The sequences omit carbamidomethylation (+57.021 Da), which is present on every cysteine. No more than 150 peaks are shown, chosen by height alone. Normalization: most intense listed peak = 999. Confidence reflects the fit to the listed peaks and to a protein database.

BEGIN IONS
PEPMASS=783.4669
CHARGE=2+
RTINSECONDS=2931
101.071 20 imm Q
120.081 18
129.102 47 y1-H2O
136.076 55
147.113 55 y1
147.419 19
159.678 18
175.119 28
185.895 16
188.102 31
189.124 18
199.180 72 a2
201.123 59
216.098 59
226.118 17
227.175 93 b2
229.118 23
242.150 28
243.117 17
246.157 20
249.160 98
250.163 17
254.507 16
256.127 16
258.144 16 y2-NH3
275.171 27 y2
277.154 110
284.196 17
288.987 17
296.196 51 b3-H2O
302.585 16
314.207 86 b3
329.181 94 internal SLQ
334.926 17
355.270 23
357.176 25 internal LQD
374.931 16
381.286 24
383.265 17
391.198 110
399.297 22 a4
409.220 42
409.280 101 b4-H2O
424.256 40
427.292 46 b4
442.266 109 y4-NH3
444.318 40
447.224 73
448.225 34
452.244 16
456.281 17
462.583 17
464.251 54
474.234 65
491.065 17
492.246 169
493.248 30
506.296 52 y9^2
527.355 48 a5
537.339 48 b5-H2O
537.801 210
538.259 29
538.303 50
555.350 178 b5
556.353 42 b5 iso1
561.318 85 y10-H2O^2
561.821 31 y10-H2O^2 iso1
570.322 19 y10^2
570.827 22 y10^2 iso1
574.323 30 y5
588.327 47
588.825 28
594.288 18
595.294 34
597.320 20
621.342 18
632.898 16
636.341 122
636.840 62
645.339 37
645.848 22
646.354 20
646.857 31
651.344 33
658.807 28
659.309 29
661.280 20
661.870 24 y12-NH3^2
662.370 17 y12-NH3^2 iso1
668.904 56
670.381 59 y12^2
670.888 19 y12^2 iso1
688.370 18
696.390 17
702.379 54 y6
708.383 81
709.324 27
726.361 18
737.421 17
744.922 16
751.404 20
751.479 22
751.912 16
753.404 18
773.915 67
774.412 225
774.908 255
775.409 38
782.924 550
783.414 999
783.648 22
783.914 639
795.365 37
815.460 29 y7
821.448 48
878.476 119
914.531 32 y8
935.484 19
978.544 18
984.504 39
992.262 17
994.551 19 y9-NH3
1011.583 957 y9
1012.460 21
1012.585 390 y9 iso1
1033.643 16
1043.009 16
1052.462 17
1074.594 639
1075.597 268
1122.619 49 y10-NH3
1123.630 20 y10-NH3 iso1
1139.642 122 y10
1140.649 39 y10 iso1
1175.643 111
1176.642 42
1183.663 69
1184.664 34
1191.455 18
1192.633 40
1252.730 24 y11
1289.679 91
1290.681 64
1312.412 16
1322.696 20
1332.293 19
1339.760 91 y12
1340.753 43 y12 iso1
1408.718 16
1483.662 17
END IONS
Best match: LLSLQPVLQDAIQK - almost certain, 99%
Molecular formula: C71H124N18O21
Theoretical neutral mass: 1564.9188 Da
Observed mass: 1564.919 Da
Residues whose order the peaks leave open: D10-I12

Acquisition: Recorded for this sample: run type: standard. Note that fragmentation was by HCD. Source: synthetic peptides.